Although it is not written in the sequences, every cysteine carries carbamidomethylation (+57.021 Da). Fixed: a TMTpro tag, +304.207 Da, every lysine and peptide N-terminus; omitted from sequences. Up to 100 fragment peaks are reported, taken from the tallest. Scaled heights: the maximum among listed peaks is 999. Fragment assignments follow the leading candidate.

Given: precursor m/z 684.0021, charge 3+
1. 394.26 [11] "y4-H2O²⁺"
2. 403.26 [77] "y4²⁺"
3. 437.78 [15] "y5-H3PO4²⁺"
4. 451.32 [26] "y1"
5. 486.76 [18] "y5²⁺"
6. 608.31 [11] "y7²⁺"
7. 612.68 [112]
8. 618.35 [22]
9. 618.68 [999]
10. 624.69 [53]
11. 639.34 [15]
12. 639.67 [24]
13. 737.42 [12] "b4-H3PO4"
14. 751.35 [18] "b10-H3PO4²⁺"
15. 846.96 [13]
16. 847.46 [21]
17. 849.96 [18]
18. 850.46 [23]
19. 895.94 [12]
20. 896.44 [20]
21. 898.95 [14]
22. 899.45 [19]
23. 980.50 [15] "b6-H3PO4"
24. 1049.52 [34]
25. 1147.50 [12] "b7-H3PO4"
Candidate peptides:
1) S[+79.9663]YLSNES[+79.9663]PTRK	possible
2) SYLS[+79.9663]NES[+79.9663]PTRK	possible
Protein match: Regulator of chromosome condensation, putative (PF3D7_0711500, C0H4M6) | Measured neutral mass: 2048.984 Da

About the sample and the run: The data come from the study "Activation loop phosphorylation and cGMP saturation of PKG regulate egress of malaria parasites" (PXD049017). The material is from Plasmodium falciparum 3D7. Saponin-lysed schizonts, urea extraction, LysC/trypsin digestion, TMTpro 18-plex labelling, SMOAC (TiO2 and Fe-NTA) phosphopeptide enrichment, high-pH reversed-phase fractionation; nanoLC on 50 cm EASY-Spray column, Orbitrap DDA with HCD MS2 and SPS MS3. The sample: strain: 3D7; material: schizonts; treatment: compound 2 for 2 h then washout for 15 min; extract: phosphopeptides (SMOAC TiO2 and Fe-NTA), high pH reversed-phase fraction; tmt mix: PKG-GFP control, pkg T695A and pkg T695E lines (rapamycin treated), 3 biological x 2 technical replicates; fraction: 4. Digestion protease: trypsin. Instrument and fragmentation method: Orbitrap Eclipse, CID.